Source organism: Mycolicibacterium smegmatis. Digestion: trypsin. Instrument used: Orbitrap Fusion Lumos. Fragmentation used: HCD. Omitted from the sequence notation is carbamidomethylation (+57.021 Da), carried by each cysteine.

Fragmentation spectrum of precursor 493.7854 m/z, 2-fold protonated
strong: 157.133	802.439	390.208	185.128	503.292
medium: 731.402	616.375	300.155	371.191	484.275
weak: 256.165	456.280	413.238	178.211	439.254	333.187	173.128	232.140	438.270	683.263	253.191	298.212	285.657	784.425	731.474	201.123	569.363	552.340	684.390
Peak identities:
- 232.14: y2
- 333.19: y3
- 390.21: y4
- 503.29: y5
- 616.38: y6
- 731.40: y7
- 802.44: y8
- 185.13: b2
- 256.17: b3
- 371.19: b4
- 484.28: b5
- 784.43: y8-H2O
- 157.13: a2
- 456.28: a5
- 300.16: internal LAD
- 413.24: internal LADL
Candidates, best first: {"ALADLLGTGR": "very high"}
Calculated monoisotopic mass: 985.5556 Da; Mass error: +0.6 ppm; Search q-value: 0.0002